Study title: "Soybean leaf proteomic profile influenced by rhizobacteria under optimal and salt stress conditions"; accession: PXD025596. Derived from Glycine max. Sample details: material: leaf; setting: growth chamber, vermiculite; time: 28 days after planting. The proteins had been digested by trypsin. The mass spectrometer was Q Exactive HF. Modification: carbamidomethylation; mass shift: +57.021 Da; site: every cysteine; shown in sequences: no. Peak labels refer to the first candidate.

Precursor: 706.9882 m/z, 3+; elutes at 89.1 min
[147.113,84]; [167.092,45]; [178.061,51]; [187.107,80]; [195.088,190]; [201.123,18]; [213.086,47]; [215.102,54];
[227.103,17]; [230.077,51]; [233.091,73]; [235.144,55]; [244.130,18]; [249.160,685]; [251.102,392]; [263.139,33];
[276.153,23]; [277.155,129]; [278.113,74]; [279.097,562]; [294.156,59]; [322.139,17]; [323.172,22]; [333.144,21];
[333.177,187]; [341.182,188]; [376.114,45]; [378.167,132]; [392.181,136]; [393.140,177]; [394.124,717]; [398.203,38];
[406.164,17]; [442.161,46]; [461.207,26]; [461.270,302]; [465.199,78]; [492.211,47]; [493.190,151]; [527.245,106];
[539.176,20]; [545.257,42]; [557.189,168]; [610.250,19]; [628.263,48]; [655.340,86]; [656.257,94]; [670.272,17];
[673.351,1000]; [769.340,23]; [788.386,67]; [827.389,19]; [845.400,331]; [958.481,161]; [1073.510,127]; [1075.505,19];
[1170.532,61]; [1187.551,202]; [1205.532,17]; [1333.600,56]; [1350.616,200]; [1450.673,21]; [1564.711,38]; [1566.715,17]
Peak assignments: y1 147.113; y3 2+ 167.092; DV-CO internal 187.107; DP internal 213.086; DV internal 215.102; ND internal 230.077; VY-CO internal 235.144; DK internal 244.130; a2 249.160; YD-CO internal 251.102; VY internal 263.139; y2 276.153; b2 277.155; YN internal 278.113; YD internal 279.097; y3 333.177; PDK internal 341.182; YDV internal 378.167; b3 392.181; YND internal 393.140; DYD internal 394.124; PDKG internal 398.203; YDY internal 442.161; y4 461.270; DVYN internal 492.211; DYDV internal 493.190; PDKGE internal 527.245; YDYD internal 557.189; y6-H2O 655.340; b5 670.272; y6 673.351; b6 769.340; y8-H2O 827.389; y8 845.400; y9 958.481; y10 1073.510; y11-NH3 1170.532; y11 1187.551; y12-NH3 1333.600; y12 1350.616; y14 1564.711
Proposed peptides: {"IYDYDVYNDLGDPDKGEK": "99%"}
Theoretical neutral mass: 2117.9429 Da | Mass error: -0.1 ppm | Backbone bonds with an ion: 14 of 17 | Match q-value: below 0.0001 | Residues whose order the peaks leave open: I1-Y2, G11-D12, P13-D14